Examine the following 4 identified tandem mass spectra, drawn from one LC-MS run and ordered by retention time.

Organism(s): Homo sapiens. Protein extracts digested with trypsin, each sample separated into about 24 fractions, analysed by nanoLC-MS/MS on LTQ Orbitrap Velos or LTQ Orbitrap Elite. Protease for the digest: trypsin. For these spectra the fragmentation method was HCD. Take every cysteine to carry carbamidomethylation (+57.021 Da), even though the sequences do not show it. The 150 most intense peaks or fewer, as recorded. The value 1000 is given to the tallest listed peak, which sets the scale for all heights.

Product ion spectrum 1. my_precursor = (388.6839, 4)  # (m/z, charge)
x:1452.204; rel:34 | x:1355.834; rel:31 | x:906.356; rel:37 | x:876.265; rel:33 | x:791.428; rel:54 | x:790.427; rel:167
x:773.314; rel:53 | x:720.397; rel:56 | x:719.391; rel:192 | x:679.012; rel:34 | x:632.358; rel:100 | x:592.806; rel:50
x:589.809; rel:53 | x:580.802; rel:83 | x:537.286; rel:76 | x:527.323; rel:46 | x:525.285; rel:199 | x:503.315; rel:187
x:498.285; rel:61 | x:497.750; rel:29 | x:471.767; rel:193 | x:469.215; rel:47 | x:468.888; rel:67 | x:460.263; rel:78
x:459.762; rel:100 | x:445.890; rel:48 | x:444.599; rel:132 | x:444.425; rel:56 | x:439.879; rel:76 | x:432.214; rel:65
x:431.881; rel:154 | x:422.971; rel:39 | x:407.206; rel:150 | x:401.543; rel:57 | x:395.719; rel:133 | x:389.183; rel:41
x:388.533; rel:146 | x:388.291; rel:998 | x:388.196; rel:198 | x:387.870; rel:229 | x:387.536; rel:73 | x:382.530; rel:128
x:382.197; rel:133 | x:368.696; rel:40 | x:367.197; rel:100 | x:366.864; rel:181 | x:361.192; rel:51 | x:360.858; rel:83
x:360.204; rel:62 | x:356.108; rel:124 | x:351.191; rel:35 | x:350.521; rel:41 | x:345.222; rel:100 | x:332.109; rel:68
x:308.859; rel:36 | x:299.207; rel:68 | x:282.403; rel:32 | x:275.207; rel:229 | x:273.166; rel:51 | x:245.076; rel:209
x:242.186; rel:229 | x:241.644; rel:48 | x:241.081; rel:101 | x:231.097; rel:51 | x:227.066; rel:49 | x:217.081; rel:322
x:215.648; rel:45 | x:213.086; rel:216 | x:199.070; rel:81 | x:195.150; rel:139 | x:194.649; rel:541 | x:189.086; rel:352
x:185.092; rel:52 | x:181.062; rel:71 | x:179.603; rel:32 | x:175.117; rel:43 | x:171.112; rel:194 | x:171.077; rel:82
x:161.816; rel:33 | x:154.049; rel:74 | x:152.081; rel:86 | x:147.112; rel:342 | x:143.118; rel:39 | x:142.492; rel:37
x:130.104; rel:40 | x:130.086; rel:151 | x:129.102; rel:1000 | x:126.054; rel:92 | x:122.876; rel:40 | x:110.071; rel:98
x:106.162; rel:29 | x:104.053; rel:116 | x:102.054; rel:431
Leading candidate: [+42.0106]-SEDEMKASEDLKK, 0.99
Elemental formula: C63H106N16O27S
Calculated monoisotopic mass: 1550.7134 Da
Bonds covered: 11 of 12
Fragment annotation:
a1	102.05
Imm-M	104.05
y1-H2O	129.10
y1-NH3	130.09
y1-H2O+i	130.10
y1	147.11
y3(2+)	194.65
y3(2+)+i	195.15
a2	231.10
b2-H2O	241.08
y2	275.21
SED internal	332.11
y6-H2O(2+)	351.19
b3-H2O	356.11
y6(2+)	360.20
EMK internal	389.18
y7(2+)	395.72
y11(3+)	431.88
y11(3+)+i	432.21
y8(2+)	459.76
y8(2+)+i	460.26
y4	503.32
y9(2+)	525.29
y10-H2O(2+)	580.80
y10(2+)	589.81
y5	632.36
y6	719.39
y6+i	720.40
y7	790.43
y7+i	791.43

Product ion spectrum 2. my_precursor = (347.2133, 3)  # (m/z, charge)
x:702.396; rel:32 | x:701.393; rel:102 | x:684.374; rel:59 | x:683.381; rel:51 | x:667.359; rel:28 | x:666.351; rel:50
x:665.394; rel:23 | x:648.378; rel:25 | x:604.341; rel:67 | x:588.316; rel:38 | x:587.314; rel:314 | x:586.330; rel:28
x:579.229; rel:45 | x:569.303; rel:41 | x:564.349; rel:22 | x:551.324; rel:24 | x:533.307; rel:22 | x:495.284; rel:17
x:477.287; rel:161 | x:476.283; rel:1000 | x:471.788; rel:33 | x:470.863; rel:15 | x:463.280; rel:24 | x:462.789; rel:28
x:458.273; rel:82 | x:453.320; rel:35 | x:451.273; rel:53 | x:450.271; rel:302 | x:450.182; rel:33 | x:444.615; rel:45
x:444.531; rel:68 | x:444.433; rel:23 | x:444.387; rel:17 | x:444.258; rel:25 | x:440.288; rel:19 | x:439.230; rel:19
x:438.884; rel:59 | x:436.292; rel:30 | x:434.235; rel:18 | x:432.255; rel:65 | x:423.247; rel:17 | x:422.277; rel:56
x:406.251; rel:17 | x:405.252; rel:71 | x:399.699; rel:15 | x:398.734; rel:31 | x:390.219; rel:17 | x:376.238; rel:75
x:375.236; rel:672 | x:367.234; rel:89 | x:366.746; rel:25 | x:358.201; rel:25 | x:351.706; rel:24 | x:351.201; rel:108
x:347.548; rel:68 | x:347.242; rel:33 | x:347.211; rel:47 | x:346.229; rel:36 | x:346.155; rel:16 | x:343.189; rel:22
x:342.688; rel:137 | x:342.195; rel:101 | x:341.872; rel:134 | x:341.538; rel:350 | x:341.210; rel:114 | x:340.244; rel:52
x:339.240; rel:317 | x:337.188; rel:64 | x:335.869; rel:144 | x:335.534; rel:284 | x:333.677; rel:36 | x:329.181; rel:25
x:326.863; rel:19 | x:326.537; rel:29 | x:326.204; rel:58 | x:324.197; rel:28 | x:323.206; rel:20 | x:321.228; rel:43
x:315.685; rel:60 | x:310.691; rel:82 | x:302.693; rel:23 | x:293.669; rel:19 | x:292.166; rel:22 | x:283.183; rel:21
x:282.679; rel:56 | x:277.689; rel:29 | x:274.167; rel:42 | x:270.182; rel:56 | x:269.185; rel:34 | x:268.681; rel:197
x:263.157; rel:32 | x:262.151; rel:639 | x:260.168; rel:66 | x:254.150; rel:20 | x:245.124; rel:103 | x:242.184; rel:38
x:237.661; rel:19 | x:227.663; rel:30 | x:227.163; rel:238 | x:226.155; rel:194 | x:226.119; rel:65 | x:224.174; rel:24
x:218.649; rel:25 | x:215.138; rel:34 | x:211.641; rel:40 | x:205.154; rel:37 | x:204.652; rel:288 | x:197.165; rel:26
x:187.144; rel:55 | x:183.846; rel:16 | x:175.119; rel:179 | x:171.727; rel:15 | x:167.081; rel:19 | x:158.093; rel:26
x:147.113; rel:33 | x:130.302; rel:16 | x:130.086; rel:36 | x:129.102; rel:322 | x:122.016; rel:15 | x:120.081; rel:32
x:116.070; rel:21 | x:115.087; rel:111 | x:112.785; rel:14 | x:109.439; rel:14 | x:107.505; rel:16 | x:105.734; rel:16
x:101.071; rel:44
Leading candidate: PKLPQTLSR, 0.99
Elemental formula: C46H82N14O13
Calculated monoisotopic mass: 1038.6186 Da
Bonds covered: 8 of 8
Fragment annotation:
Imm-Q	101.07
y1-NH3	158.09
y1	175.12
TL-CO internal	187.14
TL internal	215.14
b4(2+)	218.65
PQ internal	226.12
b2	226.16
KL internal	242.18
y2-NH3	245.12
y2	262.15
y2+i	263.16
b5-NH3(2+)	274.17
b5(2+)	282.68
b5(2+)+i	283.18
y5-H2O(2+)	293.67
b3-H2O	321.23
b6-H2O(2+)	324.20
b3	339.24
b3+i	340.24
precursor-H2O(3+)	341.21
precursor-NH3(3+)	341.54
precursor-NH3(3+)+i	341.87
y6-H2O(2+)	342.20
y6-NH3(2+)	342.69
y6-NH3(2+)+i	343.19
precursor(3+)	347.21
y6(2+)	351.20
y6(2+)+i	351.71
y3	375.24
y3+i	376.24
y7-H2O(2+)	398.73
b4	436.29
y4-H2O	458.27
y8-H2O(2+)	462.79
y8-NH3(2+)	463.28
y8(2+)	471.79
y4	476.28
y4+i	477.29
b5	564.35
y5-H2O	586.33
y5-NH3	587.31
y5-NH3+i	588.32
y5	604.34
b6-NH3	648.38
b6	665.39
y6-H2O	683.38
y6-NH3	684.37
y6	701.39
y6+i	702.40

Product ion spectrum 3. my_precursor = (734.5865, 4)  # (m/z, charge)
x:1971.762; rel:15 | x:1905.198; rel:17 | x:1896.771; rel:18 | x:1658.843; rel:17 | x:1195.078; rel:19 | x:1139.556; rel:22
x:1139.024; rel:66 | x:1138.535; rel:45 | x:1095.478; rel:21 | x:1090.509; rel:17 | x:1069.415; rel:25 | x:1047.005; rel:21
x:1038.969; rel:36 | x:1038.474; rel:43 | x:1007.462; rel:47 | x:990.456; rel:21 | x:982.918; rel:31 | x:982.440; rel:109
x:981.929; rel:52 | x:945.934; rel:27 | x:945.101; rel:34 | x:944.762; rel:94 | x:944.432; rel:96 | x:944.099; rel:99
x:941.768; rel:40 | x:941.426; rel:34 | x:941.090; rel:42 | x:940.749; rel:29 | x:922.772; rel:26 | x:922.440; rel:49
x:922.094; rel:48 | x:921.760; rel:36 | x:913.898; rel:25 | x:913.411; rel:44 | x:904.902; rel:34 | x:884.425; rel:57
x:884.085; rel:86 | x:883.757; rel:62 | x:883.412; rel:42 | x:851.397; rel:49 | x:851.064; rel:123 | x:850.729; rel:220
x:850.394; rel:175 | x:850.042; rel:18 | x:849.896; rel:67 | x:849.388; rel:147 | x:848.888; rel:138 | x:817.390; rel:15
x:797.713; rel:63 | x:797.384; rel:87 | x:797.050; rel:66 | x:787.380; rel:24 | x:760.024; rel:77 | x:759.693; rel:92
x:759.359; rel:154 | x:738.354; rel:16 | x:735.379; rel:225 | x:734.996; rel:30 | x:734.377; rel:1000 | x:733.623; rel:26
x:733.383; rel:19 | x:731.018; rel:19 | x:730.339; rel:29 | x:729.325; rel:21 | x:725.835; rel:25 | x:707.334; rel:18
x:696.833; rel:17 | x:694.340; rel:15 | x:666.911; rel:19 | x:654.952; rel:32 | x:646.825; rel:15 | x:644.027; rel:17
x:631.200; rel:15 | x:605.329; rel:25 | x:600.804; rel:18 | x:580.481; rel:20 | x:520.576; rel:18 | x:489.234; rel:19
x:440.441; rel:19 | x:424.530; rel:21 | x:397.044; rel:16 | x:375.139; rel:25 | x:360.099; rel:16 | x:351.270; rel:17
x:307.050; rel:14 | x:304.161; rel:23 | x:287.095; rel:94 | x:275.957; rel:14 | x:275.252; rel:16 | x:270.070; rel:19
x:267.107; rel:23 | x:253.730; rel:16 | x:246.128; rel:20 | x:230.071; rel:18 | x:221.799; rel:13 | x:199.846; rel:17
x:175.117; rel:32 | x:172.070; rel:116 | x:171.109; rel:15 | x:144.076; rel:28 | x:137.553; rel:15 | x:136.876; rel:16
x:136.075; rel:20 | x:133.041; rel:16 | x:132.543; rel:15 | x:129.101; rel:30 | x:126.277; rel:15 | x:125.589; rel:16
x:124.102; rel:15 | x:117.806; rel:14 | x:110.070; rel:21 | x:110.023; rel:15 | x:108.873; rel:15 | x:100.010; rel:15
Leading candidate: NGDVCISILHEPGEDKYGYEKPEER picked at isotope +1, 0.90
Elemental formula: C126H192N34O45S
Calculated monoisotopic mass: 2933.3502 Da
Bonds covered: 17 of 24
Fragment annotation:
Imm-H	110.07
Imm-C(cam)	133.04
Imm-Y	136.08
a2	144.08
b2	172.07
y1	175.12
HE internal	267.11
b3-NH3	270.07
b3	287.10
y2	304.16
y16(3+)	654.95
b13(2+)	696.83
y11(2+)	707.33
y18(3+)	730.34
y19(3+)	759.36
y19(3+)+i	759.69
y19(3+)+2i	760.02
y6	787.38
y20(3+)	797.05
y20(3+)+i	797.38
y20(3+)+2i	797.71
y14(2+)	848.89
y14(2+)+i	849.39
y14(2+)+2i	849.90
y21(3+)	850.39
y21(3+)+i	850.73
y21(3+)+2i	851.06
y21(3+)+3i	851.40
y22(3+)	883.41
y15-NH3(2+)	904.90
y15(2+)	913.41
y23(3+)	921.76
y23(3+)+i	922.09
y24(3+)	940.75
y24(3+)+i	941.09
y24(3+)+2i	941.43
y24(3+)+3i	941.77
y16(2+)	981.93
y8-NH3	990.46
y8	1007.46
y17(2+)	1038.47
y17(2+)+i	1038.97
y19(2+)	1138.54
y20(2+)	1195.08

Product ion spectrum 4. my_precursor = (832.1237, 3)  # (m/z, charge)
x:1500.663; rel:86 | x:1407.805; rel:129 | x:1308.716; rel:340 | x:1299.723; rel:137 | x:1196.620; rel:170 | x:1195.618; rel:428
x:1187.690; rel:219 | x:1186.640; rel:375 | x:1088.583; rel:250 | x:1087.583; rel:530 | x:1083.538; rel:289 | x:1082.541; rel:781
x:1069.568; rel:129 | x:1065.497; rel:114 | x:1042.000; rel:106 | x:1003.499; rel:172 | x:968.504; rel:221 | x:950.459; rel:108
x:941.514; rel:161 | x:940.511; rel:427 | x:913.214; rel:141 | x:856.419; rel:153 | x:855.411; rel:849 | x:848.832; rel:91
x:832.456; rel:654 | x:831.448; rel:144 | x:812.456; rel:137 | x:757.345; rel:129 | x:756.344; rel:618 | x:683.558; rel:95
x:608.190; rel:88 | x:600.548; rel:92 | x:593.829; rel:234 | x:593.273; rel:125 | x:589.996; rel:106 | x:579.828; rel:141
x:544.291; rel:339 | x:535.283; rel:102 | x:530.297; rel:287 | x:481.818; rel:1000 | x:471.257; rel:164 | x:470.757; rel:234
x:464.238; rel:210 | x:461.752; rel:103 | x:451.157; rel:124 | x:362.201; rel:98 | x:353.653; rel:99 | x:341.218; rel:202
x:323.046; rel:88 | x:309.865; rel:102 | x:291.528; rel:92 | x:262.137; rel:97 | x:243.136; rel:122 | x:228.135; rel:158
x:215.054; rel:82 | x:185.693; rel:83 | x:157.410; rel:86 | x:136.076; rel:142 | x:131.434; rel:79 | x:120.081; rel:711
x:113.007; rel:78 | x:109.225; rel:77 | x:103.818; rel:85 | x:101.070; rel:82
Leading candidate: EIQKLAEQFVLLNLVYETTDK, 0.99
Elemental formula: C114H184N26O36
Calculated monoisotopic mass: 2493.3367 Da
Bonds covered: 13 of 20
Fragment annotation:
Imm-Q	101.07
Imm-F	120.08
Imm-Y	136.08
LN internal	228.14
b2	243.14
y2	262.14
LLN internal	341.22
b8-H2O(2+)	461.75
y4	464.24
b8(2+)	470.76
b8(2+)+i	471.26
b9-H2O(2+)	535.28
b9(2+)	544.29
y5	593.27
b10(2+)	593.83
y6	756.34
y6+i	757.35
b7	812.46
y7	855.41
y7+i	856.42
b8	940.51
b8+i	941.51
y8	968.50
y9-NH3	1065.50
b9-H2O	1069.57
y9	1082.54
y9+i	1083.54
b9	1087.58
b9+i	1088.58
b10	1186.64
y10	1195.62
y10+i	1196.62
b11	1299.72
y11	1308.72
y12	1407.81